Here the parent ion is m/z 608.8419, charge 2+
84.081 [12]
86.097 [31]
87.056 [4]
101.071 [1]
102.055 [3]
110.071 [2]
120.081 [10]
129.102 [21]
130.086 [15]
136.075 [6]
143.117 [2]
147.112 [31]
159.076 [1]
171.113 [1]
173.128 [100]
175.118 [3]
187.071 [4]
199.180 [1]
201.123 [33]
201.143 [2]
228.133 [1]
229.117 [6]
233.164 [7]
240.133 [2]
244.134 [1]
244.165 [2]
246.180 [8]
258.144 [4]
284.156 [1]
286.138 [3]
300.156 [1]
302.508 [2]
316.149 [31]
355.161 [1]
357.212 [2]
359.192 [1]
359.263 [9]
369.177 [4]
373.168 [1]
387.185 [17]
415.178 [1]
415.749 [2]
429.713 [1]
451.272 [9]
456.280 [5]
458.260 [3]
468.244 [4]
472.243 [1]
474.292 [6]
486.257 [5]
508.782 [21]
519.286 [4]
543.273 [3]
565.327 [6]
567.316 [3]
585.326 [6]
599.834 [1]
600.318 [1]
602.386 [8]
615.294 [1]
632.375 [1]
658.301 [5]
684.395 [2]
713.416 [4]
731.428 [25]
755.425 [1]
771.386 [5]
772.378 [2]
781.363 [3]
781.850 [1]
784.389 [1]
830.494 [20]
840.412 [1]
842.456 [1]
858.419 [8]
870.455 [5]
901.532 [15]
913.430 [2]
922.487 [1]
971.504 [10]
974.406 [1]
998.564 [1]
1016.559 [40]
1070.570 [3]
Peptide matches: {"SLDAVEKDLVK": "99%"}
Calculated monoisotopic mass: 1215.6711 Da
Precursor error: -1.5 ppm
Intensity explained: 86%
Bonds covered: 10 of 10
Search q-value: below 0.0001
From protein: Oligomycin sensitivity conferral protein (100117146, A0A7M6UP33)
Residues: 49-59
Measured neutral mass: 1215.669 Da
Stretches of unproven order: none
Labelled peaks:
ion	m/z
a2	173.13
y9	1016.56
b2	201.12
b3	316.15
Imm-L/I	86.10
y1	147.11
y6	731.43
y9++	508.78
y1-H2O	129.10
y7	830.49
b4	387.19
y1-NH3	130.09
y8	901.53
Imm-K-NH3	84.08
b9	971.50
y3	359.26
y8++	451.27
b8	858.42
y2	246.18
y5	602.39
y4	474.29
y10++	565.33
internal LD	229.12
y4-H2O	456.28
b5	486.26
y6-H2O	713.42
b5-H2O	468.24
internal EK	258.14
internal DA	187.07
b4-H2O	369.18
b10	1070.57
internal DAV	286.14
a5	458.26
Imm-E	102.06
y7++	415.75
internal EK-H2O	240.13
internal AV-CO	143.12
y6-H2O++	357.21
a4	359.19
internal AV	171.11
internal DA-CO	159.08
parent-H2O++	599.83
b6	615.29
internal LDA	300.16
internal EKD-H2O	355.16
internal DAVE	415.18
internal EKD	373.17
b8-H2O	840.41
b8++	429.71

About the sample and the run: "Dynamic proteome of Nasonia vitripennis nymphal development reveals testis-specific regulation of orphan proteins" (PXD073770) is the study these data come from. The origin of the sample is Nasonia vitripennis. Digestion of the proteins employed trypsin. The peptides were measured on Q Exactive HF.